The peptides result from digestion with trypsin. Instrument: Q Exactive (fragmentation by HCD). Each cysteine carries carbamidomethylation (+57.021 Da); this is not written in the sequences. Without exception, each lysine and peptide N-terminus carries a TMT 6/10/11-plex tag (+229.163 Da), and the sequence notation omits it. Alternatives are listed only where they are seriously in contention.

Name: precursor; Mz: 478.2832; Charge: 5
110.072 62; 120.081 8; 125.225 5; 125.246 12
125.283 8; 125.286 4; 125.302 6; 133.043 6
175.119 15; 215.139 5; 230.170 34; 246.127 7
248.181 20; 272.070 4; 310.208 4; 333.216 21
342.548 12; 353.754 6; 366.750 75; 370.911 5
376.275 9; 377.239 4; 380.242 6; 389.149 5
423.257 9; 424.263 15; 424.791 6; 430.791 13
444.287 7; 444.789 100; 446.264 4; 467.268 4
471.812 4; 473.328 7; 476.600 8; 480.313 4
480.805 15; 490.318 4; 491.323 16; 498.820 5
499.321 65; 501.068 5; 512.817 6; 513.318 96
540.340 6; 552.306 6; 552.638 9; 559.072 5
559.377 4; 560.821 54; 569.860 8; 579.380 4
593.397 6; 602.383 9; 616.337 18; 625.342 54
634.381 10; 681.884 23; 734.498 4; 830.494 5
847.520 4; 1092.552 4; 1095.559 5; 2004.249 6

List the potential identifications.
FKPGHLECIDISKR, very high

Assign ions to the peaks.
175.119 (y1 +R) | 310.208 (y3++ +SK) | 366.750 (y4++ +I) | 847.520 (y5 +D) | 424.263 (y5++) | 480.805 (y6++ +I) | 560.821 (y7++ +C) | 625.342 (y8++ +E) | 681.884 (y9++ +L) | 377.239 (b1 +F) | 734.498 (b2 +K) | 444.789 (b4++ +PG) | 513.318 (b5++ +H) | 342.548 (b5+++) | 569.860 (b6++ +L) | 380.242 (b6+++) | 634.381 (b7++ +E) | 423.257 (b7+++) | 476.600 (b8+++ +C) | 552.638 (b10+++ +ID) | 602.383 (y3-NH3) | 830.494 (y5-NH3) | 552.306 (y7-NH3++) | 616.337 (y8-H2O++) | 389.149 (int CID) | 110.072 (immonium H) | 120.081 (immonium F) | 133.043 (immonium C(cam)) | 230.170 (cleaved tag)